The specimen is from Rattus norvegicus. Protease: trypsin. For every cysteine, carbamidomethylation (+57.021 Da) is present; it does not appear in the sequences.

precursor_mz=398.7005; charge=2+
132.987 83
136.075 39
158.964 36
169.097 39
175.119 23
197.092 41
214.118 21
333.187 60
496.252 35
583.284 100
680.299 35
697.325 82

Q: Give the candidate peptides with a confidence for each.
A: VNSYTGR - firm

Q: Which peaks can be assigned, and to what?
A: 583.284 [y5]; 697.325 [y6]; 333.187 [y3]; 197.092 [b2-NH3]; 136.075 [imm(Y)]; 680.299 [y6-NH3]; 496.252 [y4]; 175.119 [y1]; 214.118 [b2]

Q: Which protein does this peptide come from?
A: Pre-eosinophil-associated ribonuclease-2 (Rnase2, Q5WN11), residues 54 to 60; number of other genes with the same peptide: 3.

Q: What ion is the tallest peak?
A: The peak at m/z 583.284 comes from y5, that is, the last 5 residues (SYTGR), charge 1+.